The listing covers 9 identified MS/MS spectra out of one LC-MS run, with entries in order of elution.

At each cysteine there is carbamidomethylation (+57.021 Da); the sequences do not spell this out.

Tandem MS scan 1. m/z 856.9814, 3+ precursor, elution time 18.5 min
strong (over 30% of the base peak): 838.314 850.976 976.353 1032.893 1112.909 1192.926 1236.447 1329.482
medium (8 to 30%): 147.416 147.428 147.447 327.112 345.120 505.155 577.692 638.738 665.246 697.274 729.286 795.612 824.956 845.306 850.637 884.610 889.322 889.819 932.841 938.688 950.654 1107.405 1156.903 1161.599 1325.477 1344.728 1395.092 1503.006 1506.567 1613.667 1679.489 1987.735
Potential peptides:
- PSCCISSCCKPSCCQTTCCR 0.99
Molecular formula: C93H157N33O36S8
Monoisotopic mass: 2567.9235 Da
Precursor mass error: -0.4 ppm
Cleavages seen: 10 of 19
Annotated peaks: 697.274 -> y5, 1329.482 -> y10, 665.246 -> y10++, 729.286 -> y11++, 889.322 -> y13++, 932.841 -> y14++, 976.353 -> y15++, 1032.893 -> y16++, 1112.909 -> y17++, 1192.926 -> y18++, 1236.447 -> y19++, 345.120 -> b3, 505.155 -> b4, 327.112 -> b3-H2O, 850.976 -> precursor-H2O+++, 889.819 -> y13++ isotope

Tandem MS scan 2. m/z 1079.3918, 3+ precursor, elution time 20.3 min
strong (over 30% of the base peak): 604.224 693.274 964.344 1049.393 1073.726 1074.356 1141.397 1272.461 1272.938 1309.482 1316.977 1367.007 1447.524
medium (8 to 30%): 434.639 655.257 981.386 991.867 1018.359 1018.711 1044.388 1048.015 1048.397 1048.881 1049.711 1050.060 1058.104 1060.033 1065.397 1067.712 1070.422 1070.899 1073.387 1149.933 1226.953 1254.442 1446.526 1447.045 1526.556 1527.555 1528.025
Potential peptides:
- PSCCVSSCCRPQCCQPACCQPTCCR 0.90
Molecular formula: C118H194N44O43S10
Monoisotopic mass: 3235.1554 Da
Precursor mass error: -0.6 ppm
Cleavages seen: 9 of 24
Annotated peaks: 693.274 -> y5, 981.386 -> y7, 1141.397 -> y8, 1309.482 -> y10, 655.257 -> y10++, 991.867 -> y15++, 1149.933 -> y17++, 1316.977 -> y20++, 1446.526 -> y22++, 1526.556 -> y23++, 604.224 -> b5, 1254.442 -> b10, 964.344 -> b15++, 1048.397 -> b17++, 1272.461 -> b20++, 1073.387 -> precursor-H2O+++, 1073.726 -> precursor-NH3+++

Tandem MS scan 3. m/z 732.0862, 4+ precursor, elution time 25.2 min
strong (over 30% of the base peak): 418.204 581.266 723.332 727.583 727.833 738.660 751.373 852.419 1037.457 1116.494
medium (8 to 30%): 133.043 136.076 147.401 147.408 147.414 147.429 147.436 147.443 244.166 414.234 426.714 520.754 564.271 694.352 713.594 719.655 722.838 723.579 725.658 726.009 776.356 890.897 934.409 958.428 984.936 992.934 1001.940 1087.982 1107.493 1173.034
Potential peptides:
- KVNGSSPDTATSGGYHSPGDSATGIYGEGR 0.90
Molecular formula: C121H185N37O48
Monoisotopic mass: 2924.3173 Da
Precursor mass error: -0.5 ppm
Cleavages seen: 10 of 29
Annotated peaks: 418.204 -> y4, 581.266 -> y5, 694.352 -> y6, 751.373 -> y7, 852.419 -> y8, 426.714 -> y8++, 890.897 -> y18++, 934.409 -> y19++, 984.936 -> y20++, 958.428 -> b20++, 1001.940 -> b21++, 1037.457 -> b22++, 1087.982 -> b23++, 725.658 -> b23+++, 1116.494 -> b24++, 1173.034 -> b25++, 520.754 -> b11-H2O++, 564.271 -> b12-H2O++, 992.934 -> b21-H2O++, 727.583 -> precursor-H2O++++, 727.833 -> precursor-NH3++++, 136.076 -> imm(Y)

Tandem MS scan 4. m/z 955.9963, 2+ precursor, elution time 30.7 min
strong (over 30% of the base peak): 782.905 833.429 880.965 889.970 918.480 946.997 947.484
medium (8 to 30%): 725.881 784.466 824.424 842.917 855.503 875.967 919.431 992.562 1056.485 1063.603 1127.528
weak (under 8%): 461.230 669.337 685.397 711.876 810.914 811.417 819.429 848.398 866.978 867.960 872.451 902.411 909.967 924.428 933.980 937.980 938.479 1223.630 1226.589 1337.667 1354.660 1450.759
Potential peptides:
- LLSRSGAVAHACNLNTLGG 0.99
Molecular formula: C79H135N27O26S
Monoisotopic mass: 1909.9792 Da
Precursor mass error: -0.6 ppm
Cleavages seen: 14 of 18
Annotated peaks: 461.230 -> y5, 848.398 -> y8, 919.431 -> y9, 1056.485 -> y10, 1127.528 -> y11, 1226.589 -> y12, 1354.660 -> y14, 842.917 -> y17++, 685.397 -> b7, 784.466 -> b8, 855.503 -> b9, 992.562 -> b10, 1063.603 -> b11, 1223.630 -> b12, 1337.667 -> b13, 669.337 -> b13++, 1450.759 -> b14, 725.881 -> b14++, 782.905 -> b15++, 833.429 -> b16++, 889.970 -> b17++, 918.480 -> b18++, 902.411 -> y9-NH3, 824.424 -> b16-H2O++, 880.965 -> b17-H2O++, 909.967 -> b18-NH3++, 946.997 -> precursor-H2O++, 947.484 -> precursor-NH3++

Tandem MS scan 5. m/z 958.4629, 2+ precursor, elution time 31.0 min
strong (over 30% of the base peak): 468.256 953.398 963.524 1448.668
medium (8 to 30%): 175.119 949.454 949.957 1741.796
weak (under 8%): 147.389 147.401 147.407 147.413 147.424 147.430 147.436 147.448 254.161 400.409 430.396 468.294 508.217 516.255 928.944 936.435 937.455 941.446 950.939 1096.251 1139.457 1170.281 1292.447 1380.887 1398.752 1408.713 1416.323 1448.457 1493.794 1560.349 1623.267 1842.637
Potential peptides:
- PRVDPVLADGSATEMSDR 0.90
Molecular formula: C78H130N24O30S
Monoisotopic mass: 1914.9105 Da
Precursor mass error: +0.4 ppm
Cleavages seen: 6 of 17
Annotated peaks: 175.119 -> y1, 508.217 -> y4, 953.398 -> y9, 1139.457 -> y11, 1448.668 -> y14, 254.161 -> b2, 468.256 -> b4, 963.524 -> b9, 1408.713 -> b14, 1741.796 -> b17, 949.454 -> precursor-H2O++, 949.957 -> precursor-NH3++

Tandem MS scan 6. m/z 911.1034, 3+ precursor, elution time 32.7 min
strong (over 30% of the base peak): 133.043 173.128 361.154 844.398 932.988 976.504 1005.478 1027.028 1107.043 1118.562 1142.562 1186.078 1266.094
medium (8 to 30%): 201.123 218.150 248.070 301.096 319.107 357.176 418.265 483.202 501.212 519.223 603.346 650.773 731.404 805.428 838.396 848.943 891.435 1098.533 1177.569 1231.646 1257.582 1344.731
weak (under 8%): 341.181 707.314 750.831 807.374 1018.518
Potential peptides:
- SLCSACTSPASHQLLLNCQGQTVAK 0.99
Molecular formula: C111H187N35O39S3
Monoisotopic mass: 2730.2888 Da
Precursor mass error: -0.1 ppm
Cleavages seen: 18 of 24
Annotated peaks: 218.150 -> y2, 418.265 -> y4, 603.346 -> y6, 731.404 -> y7, 891.435 -> y8, 1005.478 -> y9, 1118.562 -> y10, 1231.646 -> y11, 1344.731 -> y12, 805.428 -> y14++, 848.943 -> y15++, 932.988 -> y17++, 976.504 -> y18++, 1027.028 -> y19++, 1107.043 -> y20++, 1142.562 -> y21++, 1186.078 -> y22++, 1266.094 -> y23++, 844.398 -> y23+++, 201.123 -> b2, 361.154 -> b3, 519.223 -> b5, 750.831 -> b14++, 807.374 -> b15++, 1257.582 -> b23++, 1018.518 -> y19-NH3++, 1098.533 -> y20-NH3++, 1177.569 -> y22-NH3++, 501.212 -> b5-H2O, 173.128 -> a2, 248.070 -> internal CS, 301.096 -> internal CSA-H2O, 319.107 -> internal CSA, 357.176 -> internal TSPA, 133.043 -> imm(C(cam))

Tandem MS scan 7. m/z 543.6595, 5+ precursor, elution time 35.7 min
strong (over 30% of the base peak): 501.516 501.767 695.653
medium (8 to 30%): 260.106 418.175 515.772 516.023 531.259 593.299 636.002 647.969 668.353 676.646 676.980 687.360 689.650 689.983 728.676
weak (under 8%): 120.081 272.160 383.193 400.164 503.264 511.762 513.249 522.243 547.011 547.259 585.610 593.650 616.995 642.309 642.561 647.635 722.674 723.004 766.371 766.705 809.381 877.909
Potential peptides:
- MQSALVGSWHNNGFYGHYRSQFK 0.90
Molecular formula: C123H172N36O33S
Monoisotopic mass: 2713.2608 Da
Precursor mass error: +0.1 ppm
Cleavages seen: 10 of 22
Annotated peaks: 511.762 -> y8++, 593.299 -> y9++, 809.381 -> y13++, 877.909 -> y14++, 585.610 -> y14+++, 647.635 -> y15+++, 676.646 -> y16+++, 695.653 -> y17+++, 728.676 -> y18+++, 766.371 -> y19+++, 260.106 -> b2, 418.175 -> b4, 531.259 -> b5, 400.164 -> b4-H2O, 513.249 -> b5-H2O, 503.264 -> a5, 272.160 -> internal SAL, 120.081 -> imm(F), 647.969 -> y15+++ isotope, 676.980 -> y16+++ isotope, 766.705 -> y19+++ isotope

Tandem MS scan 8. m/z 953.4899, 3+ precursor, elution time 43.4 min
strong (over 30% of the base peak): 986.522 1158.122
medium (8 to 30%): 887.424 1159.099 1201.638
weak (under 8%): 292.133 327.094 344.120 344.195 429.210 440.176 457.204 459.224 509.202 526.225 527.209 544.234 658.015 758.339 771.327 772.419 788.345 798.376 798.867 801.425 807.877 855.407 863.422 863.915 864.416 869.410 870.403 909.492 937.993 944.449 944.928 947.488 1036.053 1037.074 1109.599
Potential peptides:
- DNGGLSPFVPGPGPLQTDLHAQRSEIR 0.90
Molecular formula: C124H196N38O40
Monoisotopic mass: 2857.4471 Da
Precursor mass error: +0.3 ppm
Cleavages seen: 7 of 26
Annotated peaks: 909.492 -> y16++, 937.993 -> y17++, 986.522 -> y18++, 1036.053 -> y19++, 1158.122 -> y21++, 1201.638 -> y22++, 344.120 -> b4, 457.204 -> b5, 544.234 -> b6, 887.424 -> b9, 327.094 -> b4-NH3, 440.176 -> b5-NH3, 526.225 -> b6-H2O, 527.209 -> b6-NH3, 771.327 -> b8-NH3, 869.410 -> b9-H2O, 870.403 -> b9-NH3, 429.210 -> a5, 947.488 -> precursor-H2O+++, 344.195 -> internal PFV

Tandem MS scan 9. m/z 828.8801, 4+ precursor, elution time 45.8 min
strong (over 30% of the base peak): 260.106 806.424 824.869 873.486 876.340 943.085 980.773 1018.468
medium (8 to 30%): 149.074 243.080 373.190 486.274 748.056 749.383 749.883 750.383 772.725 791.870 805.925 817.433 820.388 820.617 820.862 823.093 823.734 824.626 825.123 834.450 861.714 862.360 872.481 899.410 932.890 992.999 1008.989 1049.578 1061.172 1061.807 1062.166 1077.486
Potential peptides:
- MQILMIRYPSSQLGEMSLEEHSQCECR 0.90
Molecular formula: C136H222N40O46S5
Monoisotopic mass: 3311.4865 Da
Precursor mass error: +1.4 ppm
Cleavages seen: 9 of 26
Annotated peaks: 876.340 -> y14++, 932.890 -> y15++, 861.714 -> y21+++, 899.410 -> y22+++, 943.085 -> y23+++, 980.773 -> y24+++, 1018.468 -> y25+++, 1061.172 -> y26+++, 260.106 -> b2, 373.190 -> b3, 486.274 -> b4, 1049.578 -> b8, 243.080 -> b2-NH3, 824.626 -> precursor-NH3++++

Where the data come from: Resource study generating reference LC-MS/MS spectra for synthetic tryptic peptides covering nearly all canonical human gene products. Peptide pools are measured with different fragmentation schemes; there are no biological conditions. Conditions of this sample: run type: standard. Fragmentation = HCD. Material: synthetic peptides.